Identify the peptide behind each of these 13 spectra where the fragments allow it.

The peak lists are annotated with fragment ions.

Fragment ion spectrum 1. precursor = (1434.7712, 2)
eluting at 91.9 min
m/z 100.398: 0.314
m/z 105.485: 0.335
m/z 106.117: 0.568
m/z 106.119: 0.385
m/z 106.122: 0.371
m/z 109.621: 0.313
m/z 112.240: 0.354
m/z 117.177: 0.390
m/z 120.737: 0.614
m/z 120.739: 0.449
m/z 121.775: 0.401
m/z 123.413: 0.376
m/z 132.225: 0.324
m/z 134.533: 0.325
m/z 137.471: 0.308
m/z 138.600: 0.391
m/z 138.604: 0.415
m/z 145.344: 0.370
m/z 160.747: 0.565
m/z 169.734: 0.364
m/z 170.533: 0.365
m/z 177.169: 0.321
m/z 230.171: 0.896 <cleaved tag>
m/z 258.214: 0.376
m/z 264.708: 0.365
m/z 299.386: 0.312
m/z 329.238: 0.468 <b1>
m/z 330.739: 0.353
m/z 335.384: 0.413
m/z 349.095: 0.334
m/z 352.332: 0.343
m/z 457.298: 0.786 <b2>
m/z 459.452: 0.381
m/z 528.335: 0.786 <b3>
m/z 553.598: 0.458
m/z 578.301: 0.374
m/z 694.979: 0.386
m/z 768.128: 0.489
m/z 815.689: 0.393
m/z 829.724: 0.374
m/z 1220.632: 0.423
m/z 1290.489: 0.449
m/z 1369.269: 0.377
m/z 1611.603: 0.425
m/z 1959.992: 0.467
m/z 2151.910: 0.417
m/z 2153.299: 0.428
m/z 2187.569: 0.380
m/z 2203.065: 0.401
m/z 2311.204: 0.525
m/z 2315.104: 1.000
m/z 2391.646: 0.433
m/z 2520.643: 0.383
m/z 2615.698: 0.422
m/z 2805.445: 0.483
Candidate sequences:
- (+229.16)-VQAVLDNLVVAPGDLTTC(+57.02)QLEEVR | 60%
- other | 40%

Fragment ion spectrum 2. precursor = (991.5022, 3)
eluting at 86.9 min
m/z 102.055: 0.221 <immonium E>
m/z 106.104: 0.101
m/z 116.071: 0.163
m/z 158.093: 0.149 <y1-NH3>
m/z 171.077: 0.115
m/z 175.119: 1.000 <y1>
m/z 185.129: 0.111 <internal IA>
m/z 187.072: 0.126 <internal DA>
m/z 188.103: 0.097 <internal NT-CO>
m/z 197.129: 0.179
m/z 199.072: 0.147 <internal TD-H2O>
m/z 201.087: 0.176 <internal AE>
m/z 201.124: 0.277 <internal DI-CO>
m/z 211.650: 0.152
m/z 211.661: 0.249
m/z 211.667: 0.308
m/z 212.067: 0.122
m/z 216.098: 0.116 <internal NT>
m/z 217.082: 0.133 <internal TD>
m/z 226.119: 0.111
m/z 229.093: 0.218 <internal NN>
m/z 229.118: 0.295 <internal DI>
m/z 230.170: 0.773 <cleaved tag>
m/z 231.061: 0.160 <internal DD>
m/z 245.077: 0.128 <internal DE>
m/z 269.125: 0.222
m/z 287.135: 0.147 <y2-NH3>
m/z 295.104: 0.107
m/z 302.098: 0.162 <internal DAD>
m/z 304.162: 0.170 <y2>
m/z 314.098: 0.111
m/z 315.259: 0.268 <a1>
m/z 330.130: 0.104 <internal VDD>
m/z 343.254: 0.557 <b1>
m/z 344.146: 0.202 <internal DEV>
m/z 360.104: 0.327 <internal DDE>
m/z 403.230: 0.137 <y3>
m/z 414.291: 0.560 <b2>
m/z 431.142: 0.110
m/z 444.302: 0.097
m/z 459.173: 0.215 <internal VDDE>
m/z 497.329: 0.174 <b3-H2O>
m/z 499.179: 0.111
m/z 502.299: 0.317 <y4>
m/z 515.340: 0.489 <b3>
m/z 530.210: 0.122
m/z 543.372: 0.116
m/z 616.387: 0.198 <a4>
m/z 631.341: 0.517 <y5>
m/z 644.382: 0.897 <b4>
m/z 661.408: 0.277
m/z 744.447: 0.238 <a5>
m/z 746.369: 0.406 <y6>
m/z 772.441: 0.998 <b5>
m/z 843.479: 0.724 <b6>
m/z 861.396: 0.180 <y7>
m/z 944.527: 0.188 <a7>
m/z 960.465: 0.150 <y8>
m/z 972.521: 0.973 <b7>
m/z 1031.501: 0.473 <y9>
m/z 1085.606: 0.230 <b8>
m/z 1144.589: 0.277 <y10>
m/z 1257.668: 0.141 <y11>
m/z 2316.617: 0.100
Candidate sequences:
- (+229.16)-LATEQAELNNTDADIIAVDDEVVER | 99%
Formula: C122[13C]4H207N32[15N]O49
Theoretical neutral mass: 2971.4825 Da
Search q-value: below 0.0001

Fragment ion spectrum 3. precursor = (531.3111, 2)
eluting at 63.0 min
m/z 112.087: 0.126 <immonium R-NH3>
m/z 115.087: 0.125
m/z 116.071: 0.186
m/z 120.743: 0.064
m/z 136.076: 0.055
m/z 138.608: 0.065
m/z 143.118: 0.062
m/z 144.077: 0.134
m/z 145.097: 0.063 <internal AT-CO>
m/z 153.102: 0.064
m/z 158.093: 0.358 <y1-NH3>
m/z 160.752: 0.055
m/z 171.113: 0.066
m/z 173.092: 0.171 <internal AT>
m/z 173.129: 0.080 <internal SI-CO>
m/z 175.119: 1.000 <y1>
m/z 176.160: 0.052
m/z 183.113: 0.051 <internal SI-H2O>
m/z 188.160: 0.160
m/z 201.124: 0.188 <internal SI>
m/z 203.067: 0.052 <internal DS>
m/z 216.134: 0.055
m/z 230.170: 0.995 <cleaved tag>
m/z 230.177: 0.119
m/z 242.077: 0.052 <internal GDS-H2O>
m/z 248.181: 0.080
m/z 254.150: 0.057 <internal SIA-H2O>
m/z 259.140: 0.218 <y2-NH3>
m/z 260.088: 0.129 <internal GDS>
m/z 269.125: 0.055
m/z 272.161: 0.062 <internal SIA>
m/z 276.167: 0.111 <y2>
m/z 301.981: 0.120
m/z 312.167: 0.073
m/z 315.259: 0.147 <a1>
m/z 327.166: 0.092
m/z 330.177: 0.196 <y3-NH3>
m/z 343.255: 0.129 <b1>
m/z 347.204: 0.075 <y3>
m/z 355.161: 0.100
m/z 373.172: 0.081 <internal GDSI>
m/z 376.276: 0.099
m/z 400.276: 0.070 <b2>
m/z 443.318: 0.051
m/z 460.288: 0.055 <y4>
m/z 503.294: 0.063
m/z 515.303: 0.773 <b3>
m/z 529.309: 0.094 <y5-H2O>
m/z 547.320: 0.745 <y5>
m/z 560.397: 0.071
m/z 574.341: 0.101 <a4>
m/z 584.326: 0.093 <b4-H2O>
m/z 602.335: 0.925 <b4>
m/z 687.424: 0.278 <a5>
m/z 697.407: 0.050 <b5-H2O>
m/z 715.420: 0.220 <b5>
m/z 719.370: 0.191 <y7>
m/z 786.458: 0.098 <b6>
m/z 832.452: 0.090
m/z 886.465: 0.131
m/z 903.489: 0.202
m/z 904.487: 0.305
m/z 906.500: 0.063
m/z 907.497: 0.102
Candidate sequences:
- (+229.16)-LGDSIATR | 99%
Formula: C42[13C]4H81N12[15N]O15
Theoretical neutral mass: 1060.6080 Da
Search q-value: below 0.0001

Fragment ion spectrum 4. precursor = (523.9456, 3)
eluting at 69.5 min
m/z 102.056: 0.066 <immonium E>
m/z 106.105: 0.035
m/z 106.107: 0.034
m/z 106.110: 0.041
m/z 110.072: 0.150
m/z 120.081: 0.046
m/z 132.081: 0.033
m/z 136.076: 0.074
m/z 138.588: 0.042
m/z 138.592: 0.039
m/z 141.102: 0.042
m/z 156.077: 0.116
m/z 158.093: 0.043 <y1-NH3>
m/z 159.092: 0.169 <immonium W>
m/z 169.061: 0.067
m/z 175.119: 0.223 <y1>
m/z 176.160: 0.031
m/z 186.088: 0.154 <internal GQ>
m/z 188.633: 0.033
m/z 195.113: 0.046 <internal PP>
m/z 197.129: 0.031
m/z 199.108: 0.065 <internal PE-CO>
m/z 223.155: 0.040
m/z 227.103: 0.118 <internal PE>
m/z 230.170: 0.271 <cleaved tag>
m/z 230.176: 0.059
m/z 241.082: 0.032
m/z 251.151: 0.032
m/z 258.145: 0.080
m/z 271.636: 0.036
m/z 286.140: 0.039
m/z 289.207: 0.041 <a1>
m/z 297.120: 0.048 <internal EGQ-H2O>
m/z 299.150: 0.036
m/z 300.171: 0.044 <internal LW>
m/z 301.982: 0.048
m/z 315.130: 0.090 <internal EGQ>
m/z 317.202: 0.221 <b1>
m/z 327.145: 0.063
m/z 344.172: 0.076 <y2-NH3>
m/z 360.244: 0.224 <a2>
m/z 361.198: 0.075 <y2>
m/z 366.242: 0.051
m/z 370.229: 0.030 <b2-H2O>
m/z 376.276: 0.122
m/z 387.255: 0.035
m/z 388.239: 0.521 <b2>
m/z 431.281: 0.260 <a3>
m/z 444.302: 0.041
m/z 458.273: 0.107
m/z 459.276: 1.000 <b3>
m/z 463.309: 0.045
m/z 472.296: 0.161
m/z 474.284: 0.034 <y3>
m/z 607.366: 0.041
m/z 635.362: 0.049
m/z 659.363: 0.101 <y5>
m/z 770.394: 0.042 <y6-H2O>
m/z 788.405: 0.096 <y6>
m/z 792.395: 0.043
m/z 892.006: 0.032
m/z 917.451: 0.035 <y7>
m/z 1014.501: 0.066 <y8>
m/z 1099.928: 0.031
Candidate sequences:
- (+229.16)-SAAPPEEGQLWR | 99%
Formula: C67[13C]4H109N18[15N]O21
Theoretical neutral mass: 1568.8150 Da
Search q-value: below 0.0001

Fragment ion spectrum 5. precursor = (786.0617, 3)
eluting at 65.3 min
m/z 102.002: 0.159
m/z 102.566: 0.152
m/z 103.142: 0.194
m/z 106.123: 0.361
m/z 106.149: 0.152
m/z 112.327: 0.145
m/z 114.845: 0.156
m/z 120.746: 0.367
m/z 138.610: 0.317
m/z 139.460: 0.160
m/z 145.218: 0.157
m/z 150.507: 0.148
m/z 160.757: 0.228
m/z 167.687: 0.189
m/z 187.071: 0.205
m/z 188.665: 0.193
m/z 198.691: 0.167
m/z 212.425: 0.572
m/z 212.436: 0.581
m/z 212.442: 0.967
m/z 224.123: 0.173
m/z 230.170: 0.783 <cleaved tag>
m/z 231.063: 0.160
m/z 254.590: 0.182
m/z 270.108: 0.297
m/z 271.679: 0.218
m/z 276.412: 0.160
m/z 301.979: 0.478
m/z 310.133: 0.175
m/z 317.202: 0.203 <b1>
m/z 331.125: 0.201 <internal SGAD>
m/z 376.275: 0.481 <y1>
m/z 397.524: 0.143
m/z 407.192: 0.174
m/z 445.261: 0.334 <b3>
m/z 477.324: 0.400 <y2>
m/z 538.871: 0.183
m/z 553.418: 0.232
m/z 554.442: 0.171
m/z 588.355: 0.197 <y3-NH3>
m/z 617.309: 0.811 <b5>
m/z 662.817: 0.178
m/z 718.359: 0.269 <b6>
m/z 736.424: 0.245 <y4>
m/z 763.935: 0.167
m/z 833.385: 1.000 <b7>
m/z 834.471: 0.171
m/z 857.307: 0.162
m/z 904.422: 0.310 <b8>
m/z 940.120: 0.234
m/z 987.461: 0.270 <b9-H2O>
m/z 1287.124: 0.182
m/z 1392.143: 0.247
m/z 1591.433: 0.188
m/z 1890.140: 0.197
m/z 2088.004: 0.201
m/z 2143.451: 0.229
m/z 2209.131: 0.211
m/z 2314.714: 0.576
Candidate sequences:
- (+229.16)-SGAGDTDATLSGADATMQTK(+229.16) | 90%
Formula: C90[13C]8H164N24[15N]2O38S
Theoretical neutral mass: 2355.1630 Da
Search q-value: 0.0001

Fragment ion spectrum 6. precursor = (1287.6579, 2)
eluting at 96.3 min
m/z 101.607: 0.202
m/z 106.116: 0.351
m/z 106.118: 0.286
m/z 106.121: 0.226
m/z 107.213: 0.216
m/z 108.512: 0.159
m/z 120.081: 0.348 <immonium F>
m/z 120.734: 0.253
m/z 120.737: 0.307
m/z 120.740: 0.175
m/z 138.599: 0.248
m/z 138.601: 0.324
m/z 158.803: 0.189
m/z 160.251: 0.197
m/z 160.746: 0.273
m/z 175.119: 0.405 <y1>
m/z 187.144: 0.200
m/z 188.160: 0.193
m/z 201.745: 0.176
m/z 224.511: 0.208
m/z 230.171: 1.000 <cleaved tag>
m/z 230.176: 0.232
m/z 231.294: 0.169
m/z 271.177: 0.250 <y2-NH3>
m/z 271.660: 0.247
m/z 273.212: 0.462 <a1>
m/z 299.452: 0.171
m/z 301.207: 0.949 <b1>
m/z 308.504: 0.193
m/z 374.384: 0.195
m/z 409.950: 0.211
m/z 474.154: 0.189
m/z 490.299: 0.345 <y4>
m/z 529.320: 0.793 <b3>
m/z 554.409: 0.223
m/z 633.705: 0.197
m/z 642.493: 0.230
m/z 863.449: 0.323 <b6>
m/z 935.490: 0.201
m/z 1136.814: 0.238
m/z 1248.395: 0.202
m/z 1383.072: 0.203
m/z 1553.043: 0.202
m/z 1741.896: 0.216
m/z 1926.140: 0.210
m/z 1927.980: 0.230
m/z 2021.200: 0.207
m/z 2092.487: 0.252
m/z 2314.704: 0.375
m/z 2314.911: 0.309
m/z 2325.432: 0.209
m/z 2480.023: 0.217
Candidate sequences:
- (+229.16)-ALDYGNVTENFFQQLDTTIR | 90%
Formula: C112[13C]4H177N28[15N]O37
Theoretical neutral mass: 2573.2965 Da
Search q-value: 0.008

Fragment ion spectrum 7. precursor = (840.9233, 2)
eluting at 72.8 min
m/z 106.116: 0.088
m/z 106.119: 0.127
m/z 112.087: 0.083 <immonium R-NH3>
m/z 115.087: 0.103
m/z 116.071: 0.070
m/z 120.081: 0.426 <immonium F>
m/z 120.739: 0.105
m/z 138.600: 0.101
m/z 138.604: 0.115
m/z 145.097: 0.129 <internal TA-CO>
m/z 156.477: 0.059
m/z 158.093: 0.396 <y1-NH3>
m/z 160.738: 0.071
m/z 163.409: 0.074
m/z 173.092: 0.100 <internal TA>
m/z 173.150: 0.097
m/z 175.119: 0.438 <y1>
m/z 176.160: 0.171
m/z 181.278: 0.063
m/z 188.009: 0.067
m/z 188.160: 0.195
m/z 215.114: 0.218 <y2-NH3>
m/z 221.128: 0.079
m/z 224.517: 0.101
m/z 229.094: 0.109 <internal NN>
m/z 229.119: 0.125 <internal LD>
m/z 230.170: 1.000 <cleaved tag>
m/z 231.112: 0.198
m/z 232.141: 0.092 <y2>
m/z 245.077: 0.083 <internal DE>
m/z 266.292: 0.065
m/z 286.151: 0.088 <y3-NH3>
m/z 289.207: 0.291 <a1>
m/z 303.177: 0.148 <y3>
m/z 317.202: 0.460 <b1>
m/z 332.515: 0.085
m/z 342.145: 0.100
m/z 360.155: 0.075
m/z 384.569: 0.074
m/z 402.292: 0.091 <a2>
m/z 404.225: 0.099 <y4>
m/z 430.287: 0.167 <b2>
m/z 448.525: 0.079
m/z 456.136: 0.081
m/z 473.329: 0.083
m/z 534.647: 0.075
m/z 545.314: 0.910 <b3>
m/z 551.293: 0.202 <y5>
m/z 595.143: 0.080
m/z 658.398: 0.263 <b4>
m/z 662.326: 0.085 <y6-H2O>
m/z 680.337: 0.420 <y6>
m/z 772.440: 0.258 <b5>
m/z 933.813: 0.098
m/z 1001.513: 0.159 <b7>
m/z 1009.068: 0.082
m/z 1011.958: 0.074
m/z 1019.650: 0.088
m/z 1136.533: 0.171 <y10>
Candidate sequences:
- (+229.16)-SLDLNNDEFTAGR | 99%
Formula: C68[13C]4H114N19[15N]O26
Theoretical neutral mass: 1679.8318 Da
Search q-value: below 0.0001

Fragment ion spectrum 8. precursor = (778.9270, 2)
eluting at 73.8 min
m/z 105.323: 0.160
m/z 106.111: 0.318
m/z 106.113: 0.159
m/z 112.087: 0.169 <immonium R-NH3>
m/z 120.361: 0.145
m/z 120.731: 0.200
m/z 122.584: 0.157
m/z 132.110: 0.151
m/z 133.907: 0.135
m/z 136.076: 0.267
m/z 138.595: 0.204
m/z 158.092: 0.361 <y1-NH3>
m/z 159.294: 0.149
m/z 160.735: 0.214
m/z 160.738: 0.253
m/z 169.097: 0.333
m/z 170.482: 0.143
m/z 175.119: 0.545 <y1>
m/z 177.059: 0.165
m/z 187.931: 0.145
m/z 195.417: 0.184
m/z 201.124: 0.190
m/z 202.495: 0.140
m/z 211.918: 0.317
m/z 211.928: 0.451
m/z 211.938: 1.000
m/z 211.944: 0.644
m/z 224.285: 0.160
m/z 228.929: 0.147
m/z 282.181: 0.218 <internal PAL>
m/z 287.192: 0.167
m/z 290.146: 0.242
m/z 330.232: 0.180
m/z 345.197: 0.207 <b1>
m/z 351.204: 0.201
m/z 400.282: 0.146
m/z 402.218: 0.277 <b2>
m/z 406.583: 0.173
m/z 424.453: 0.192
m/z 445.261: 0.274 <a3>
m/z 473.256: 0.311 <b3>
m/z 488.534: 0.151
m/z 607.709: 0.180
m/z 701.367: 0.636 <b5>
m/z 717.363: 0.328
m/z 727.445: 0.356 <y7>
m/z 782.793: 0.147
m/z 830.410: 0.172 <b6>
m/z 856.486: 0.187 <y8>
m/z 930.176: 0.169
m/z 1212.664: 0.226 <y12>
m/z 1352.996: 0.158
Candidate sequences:
- (+229.16)-DGAIDEPALSLAR | 99%
Formula: C64[13C]4H114N17[15N]O23
Theoretical neutral mass: 1555.8409 Da
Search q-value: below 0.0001

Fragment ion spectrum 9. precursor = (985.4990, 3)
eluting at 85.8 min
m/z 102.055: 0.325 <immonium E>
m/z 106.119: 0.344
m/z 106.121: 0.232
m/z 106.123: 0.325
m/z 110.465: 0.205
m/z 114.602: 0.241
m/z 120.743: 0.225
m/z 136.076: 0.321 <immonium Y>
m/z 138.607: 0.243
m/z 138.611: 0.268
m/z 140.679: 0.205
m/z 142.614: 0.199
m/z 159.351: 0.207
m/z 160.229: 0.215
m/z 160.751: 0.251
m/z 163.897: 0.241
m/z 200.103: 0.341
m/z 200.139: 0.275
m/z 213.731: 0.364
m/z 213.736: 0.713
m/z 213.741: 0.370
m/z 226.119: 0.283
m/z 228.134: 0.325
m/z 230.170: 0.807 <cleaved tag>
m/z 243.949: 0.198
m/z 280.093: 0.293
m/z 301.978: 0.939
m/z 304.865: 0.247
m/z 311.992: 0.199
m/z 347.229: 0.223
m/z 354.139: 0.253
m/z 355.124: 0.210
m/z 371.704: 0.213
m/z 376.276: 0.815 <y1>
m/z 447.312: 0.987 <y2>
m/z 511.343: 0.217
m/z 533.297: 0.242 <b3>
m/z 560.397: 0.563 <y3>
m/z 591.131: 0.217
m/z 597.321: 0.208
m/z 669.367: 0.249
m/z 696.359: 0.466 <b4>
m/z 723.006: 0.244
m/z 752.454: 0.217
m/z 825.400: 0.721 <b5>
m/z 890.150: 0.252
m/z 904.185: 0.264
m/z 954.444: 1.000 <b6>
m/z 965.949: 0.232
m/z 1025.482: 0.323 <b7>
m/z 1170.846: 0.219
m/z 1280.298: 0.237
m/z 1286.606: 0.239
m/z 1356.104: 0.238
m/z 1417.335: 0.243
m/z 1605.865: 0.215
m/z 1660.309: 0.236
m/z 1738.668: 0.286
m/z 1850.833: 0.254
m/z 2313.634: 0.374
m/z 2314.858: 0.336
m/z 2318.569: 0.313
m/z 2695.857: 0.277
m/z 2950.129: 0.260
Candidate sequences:
- (+229.16)-AMTYEEAQNIIDDATQQNEIAK(+229.16) | 90%
Formula: C120[13C]8H206N30[15N]2O45S
Theoretical neutral mass: 2953.4745 Da
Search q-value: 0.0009

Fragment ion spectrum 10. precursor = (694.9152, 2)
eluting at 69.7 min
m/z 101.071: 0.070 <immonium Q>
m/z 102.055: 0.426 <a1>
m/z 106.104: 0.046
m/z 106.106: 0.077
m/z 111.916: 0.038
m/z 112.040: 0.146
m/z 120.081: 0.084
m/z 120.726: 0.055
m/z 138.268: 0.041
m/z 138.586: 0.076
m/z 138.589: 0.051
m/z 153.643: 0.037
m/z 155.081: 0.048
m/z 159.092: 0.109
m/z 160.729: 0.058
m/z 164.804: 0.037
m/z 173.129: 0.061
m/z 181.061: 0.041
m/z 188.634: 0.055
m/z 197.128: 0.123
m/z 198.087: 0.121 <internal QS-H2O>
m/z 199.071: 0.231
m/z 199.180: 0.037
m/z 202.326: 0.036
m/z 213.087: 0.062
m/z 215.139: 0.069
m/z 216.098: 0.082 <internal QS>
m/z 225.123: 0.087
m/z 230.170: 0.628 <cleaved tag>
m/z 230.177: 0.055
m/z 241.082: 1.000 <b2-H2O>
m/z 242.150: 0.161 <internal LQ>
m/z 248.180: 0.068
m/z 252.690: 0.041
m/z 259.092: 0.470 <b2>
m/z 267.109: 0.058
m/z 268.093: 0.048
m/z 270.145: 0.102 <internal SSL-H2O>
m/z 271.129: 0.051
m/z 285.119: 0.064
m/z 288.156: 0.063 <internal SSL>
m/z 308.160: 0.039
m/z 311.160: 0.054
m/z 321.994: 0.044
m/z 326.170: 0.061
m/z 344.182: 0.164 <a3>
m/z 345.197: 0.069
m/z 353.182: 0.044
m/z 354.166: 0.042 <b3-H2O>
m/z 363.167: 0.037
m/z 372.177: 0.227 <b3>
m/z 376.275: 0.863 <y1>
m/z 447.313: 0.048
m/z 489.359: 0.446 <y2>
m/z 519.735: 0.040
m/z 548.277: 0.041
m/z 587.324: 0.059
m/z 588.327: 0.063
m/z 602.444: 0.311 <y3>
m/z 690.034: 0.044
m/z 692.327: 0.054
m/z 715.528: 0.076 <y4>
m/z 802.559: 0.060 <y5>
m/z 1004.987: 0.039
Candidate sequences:
- (+42.01)-SELQSSLLLK(+229.16) | 99%
Formula: C59[13C]4H110N13[15N]O20
Theoretical neutral mass: 1387.8125 Da
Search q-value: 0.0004

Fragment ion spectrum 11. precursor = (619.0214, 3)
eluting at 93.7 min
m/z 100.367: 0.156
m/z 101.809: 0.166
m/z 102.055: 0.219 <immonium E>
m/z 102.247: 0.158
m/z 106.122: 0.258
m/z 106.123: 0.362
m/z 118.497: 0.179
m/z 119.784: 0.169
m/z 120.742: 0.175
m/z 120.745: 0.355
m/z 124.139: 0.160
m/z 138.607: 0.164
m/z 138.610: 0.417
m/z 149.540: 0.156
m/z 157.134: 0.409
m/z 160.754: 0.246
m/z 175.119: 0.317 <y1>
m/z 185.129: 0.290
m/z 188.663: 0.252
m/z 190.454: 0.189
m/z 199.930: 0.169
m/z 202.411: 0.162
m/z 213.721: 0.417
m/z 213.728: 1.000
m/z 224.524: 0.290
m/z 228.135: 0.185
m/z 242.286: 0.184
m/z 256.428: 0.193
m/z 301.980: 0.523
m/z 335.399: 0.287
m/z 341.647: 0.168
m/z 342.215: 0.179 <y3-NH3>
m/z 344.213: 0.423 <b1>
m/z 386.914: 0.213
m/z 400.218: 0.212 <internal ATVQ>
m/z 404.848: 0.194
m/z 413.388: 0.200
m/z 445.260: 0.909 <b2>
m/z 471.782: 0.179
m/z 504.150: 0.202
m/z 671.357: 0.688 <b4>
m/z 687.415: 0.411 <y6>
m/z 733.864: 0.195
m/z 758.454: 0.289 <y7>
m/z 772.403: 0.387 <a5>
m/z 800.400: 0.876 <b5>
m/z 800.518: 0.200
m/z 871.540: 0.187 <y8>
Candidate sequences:
- (+229.16)-NTPEEIALATVQALR | 99%
Formula: C78[13C]4H140N21[15N]O26
Theoretical neutral mass: 1854.0414 Da
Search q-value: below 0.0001

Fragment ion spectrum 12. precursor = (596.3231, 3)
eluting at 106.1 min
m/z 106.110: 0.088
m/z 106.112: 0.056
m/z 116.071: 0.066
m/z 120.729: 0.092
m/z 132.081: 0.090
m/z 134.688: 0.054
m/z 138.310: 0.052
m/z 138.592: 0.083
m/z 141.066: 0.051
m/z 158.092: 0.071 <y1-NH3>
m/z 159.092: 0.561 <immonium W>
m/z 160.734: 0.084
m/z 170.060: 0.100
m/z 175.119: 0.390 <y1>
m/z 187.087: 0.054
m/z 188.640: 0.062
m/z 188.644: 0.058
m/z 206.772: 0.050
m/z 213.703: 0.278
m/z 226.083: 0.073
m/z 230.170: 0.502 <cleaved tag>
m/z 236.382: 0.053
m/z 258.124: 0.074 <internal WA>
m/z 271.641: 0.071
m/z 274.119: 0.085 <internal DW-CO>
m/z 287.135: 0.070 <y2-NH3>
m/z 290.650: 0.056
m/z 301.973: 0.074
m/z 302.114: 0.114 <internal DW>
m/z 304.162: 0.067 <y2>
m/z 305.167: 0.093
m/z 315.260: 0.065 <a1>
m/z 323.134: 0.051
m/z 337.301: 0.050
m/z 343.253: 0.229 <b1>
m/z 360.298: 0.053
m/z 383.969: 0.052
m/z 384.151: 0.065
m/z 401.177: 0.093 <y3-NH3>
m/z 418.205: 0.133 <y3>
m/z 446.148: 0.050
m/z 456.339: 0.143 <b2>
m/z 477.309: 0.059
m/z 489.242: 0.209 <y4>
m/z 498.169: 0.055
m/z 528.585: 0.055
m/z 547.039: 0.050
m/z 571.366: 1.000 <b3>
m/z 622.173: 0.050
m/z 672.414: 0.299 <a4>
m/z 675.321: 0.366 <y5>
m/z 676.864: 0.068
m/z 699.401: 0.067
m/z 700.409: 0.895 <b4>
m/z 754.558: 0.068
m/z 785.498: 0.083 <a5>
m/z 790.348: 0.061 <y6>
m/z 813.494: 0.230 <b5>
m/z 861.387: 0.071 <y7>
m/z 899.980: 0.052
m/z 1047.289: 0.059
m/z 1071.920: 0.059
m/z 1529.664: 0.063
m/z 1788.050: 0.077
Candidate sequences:
- (+229.16)-LLDELLADWANER | 99%
Formula: C77[13C]4H128N19[15N]O25
Theoretical neutral mass: 1785.9464 Da
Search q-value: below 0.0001

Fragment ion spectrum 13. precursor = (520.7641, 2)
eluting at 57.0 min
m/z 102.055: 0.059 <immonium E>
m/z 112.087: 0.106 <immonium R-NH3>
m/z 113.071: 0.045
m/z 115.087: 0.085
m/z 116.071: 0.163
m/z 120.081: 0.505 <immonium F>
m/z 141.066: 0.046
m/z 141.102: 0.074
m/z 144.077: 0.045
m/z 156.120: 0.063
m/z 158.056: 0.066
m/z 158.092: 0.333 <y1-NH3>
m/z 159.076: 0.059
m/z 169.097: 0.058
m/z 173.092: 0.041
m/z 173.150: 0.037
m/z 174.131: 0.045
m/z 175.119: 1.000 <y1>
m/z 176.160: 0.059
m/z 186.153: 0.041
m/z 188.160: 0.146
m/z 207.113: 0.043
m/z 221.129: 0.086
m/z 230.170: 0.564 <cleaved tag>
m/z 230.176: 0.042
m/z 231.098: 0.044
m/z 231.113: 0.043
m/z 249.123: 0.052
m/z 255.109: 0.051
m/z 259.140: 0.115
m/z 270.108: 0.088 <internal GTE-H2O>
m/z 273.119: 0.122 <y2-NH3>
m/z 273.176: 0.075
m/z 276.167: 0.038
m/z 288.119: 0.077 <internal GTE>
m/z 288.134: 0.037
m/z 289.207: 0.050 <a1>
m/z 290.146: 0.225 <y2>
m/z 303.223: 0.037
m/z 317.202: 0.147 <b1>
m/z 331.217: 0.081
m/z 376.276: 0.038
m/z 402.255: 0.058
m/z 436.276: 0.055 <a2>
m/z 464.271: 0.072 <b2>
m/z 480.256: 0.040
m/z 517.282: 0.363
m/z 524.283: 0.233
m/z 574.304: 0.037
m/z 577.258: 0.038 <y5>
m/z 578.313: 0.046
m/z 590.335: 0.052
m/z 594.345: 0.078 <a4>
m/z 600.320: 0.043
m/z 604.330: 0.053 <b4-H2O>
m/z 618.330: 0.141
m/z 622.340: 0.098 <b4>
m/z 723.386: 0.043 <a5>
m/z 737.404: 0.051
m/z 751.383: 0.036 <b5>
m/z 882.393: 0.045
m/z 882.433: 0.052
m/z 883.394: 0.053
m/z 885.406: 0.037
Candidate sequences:
- (+229.16)-SFGTEDR | 95%
Formula: C41[13C]4H70N11[15N]O16
Theoretical neutral mass: 1039.5137 Da
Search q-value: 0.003

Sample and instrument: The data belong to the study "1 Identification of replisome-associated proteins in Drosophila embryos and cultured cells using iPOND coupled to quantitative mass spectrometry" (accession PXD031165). Sample origin: Drosophila melanogaster. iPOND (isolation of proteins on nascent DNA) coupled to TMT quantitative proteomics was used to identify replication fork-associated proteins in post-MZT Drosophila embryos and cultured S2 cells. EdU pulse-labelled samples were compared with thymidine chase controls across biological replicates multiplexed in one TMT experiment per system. The sample: material: whole embryos; time: 3-5 h after egg laying (post-MZT); extract: iPOND streptavidin pull-down of EdU-labelled nascent chromatin; multiplexed conditions: EdU pulse and thymidine chase replicates. Proteins were digested with trypsin. Ion dissociation was performed by HCD.